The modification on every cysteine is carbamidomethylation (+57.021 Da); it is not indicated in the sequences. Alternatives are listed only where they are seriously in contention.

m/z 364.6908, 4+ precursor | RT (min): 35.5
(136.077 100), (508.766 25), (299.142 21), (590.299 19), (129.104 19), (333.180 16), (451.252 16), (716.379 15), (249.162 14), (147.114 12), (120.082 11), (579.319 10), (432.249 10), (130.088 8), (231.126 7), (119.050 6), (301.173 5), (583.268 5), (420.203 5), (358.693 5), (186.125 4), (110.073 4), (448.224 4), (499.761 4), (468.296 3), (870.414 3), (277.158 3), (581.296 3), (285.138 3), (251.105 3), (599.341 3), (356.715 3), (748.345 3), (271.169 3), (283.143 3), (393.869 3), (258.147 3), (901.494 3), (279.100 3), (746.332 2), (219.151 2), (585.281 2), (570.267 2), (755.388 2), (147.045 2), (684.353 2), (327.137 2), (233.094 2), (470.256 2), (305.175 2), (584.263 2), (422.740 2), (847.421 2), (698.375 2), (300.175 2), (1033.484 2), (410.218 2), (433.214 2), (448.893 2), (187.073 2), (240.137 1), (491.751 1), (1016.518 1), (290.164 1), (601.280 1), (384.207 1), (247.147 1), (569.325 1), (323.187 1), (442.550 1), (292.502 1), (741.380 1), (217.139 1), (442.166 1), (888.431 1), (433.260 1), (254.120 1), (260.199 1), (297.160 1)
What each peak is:
- y1, 147.114
- y3, 333.180
- y4, 432.249
- y5, 579.319
- y5++, 290.164
- y6, 716.379
- y6++, 358.693
- y7++, 422.740
- y8, 901.494
- y8++, 451.252
- y8+++, 301.173
- y9, 1016.518
- y9++, 508.766
- y10++, 590.299
- y10+++, 393.869
- y11+++, 448.224
- b2, 277.158
- y1-H2O, 129.104
- y1-NH3, 130.088
- y2-H2O, 258.147
- y6-H2O, 698.375
- y9-H2O++, 499.761
- y10-H2O++, 581.296
- a2, 249.162
- int(GK), 186.125
- int(GE), 187.073
- int(FV-CO), 219.151
- int(FV), 247.147
- int(YD-CO), 251.105
- int(YD), 279.100
- int(HF), 285.138
- int(YY-CO), 299.142
- int(GKH), 323.187
- int(YY), 327.137
- int(HFV), 384.207
- int(FVGE), 433.214
- int(YYD), 442.166
- int(GKHF), 470.256
- immonium H, 110.073
- immonium F, 120.082
- immonium Y, 136.077
Possible peptides:
#1 LYYDGKHFVGEK, probability 0.90
PTMs: none
Chemical formula: C69H98N16O19
Monoisotopic mass: 1454.7194 Da
Matched intensity: 81%
Neutral mass: 1454.734 Da
Order not shown by the fragments: G10-E11

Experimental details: Sample source (organism): Homo sapiens. The enzyme used for digestion was trypsin. The experiment used HCD for fragmentation.